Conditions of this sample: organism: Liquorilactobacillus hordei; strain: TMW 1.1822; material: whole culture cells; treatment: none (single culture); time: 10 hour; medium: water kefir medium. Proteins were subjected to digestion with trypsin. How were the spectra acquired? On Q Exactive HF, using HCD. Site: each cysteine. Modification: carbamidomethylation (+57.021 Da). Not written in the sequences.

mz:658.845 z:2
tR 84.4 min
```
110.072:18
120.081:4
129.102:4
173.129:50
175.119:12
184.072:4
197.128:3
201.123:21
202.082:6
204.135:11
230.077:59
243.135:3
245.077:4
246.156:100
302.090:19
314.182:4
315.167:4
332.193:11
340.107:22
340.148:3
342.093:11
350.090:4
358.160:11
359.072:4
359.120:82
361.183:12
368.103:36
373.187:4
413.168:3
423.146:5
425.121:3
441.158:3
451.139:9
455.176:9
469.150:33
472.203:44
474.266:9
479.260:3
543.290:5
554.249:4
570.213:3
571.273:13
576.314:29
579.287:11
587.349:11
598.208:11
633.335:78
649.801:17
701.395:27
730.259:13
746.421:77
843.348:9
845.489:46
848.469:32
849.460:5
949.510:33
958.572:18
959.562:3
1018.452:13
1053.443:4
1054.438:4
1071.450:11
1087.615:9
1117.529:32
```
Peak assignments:
- y2+, 204.135
- y3+, 332.193
- y4+, 479.260
- y5+, 576.314
- y6+, 633.335
- y7+, 746.421
- y8+, 845.489
- y9+, 958.572
- y10+, 1087.615
- b2+, 230.077
- b3+, 359.120
- b4+, 472.203
- b5+, 571.273
- y1-H2O+, 129.102
- y3-H2O+, 314.182
- y3-NH3+, 315.167
- b3-NH3+, 342.093
- b4-NH3+, 455.176
- b5-NH3+, 554.249
- a2+, 202.082
- int EL, 243.135
- int DE, 245.077
- int DEL-H2O, 340.148
- int DEL, 358.160
- int PFQ, 373.187
- immonium F, 120.081
Likeliest peptide: NDELVLGPFQGK
ID confidence: high, 99%
Molecular formula: C59H93N15O19 | Intensity explained: 47% | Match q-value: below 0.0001 | Source protein: Histidine kinase (BSQ49_04625, A0A3Q8CK38) | Location: 50-61 | Species: Liquorilactobacillus hordei | Order not fixed by the main ion series: N1-D2, G11-K12